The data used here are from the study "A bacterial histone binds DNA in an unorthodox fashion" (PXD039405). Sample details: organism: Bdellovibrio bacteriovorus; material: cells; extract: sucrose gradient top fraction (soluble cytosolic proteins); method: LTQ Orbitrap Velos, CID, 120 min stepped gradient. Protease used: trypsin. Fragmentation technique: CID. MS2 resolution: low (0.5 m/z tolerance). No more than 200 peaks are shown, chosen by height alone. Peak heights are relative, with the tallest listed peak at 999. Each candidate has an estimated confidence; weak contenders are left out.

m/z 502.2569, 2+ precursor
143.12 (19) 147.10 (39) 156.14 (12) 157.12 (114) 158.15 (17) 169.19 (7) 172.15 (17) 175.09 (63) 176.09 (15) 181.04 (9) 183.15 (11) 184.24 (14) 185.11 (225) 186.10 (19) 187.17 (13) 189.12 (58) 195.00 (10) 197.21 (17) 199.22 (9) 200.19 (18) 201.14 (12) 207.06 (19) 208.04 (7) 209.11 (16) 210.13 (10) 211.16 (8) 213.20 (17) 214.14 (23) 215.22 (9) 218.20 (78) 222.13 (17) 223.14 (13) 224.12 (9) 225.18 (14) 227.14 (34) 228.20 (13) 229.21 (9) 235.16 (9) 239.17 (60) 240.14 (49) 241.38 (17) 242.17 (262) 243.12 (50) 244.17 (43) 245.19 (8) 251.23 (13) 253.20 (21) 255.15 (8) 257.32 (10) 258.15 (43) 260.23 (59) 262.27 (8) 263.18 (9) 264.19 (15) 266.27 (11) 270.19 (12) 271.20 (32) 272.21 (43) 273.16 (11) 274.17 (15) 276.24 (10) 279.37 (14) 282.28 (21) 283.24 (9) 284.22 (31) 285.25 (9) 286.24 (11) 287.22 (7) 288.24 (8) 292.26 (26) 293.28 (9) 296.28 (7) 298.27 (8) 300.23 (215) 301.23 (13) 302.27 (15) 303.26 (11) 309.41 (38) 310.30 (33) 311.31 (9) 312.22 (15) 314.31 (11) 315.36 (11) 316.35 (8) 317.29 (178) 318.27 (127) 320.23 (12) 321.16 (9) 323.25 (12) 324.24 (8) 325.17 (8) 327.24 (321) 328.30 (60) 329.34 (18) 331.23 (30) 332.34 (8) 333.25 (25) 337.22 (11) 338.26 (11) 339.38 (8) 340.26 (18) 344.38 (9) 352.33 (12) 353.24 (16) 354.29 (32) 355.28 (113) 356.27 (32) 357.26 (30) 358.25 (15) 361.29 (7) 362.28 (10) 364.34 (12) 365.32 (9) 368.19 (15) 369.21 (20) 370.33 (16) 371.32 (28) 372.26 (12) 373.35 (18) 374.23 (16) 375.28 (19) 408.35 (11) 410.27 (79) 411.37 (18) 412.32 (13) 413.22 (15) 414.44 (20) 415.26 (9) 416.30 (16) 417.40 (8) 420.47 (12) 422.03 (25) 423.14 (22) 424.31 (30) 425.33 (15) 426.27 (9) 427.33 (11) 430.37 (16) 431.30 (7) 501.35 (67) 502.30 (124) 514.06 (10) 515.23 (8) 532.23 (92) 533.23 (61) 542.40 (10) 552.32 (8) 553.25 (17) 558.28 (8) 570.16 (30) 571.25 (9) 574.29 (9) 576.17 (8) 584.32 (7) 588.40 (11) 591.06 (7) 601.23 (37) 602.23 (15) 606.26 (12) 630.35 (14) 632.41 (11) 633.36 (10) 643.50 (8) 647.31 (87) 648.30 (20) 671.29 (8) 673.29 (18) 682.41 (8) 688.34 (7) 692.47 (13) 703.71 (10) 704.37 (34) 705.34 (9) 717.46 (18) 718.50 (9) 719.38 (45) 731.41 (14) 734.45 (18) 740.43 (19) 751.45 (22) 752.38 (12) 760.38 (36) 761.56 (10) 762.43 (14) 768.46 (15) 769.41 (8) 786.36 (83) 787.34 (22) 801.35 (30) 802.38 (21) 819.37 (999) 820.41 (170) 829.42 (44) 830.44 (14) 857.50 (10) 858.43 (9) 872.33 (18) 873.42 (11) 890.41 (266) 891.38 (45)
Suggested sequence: IADGNVTDAK, very high
Formula: C41H70N12O17
Monoisotopic mass: 1002.4982 Da
Precursor error: +1.1 ppm
Intensity explained: 37%
Cleavages seen: 7 of 9
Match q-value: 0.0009
Measured neutral mass: 1002.499 Da
Order taken from the database: N5-T7
Fragment annotation: 147.10 y1, 157.12 a2, 185.11 b2, 218.20 y2, 272.21 a3, 300.23 b3, 333.25 y3, 647.31 y6, 648.30 y6 M+1, 704.37 y7, 705.34 y7 M+1, 786.36 b8, 787.34 b8 M+1, 801.35 y8-H2O, 819.37 y8, 820.41 y8 M+1, 829.42 a9, 890.41 y9, 891.38 y9 M+1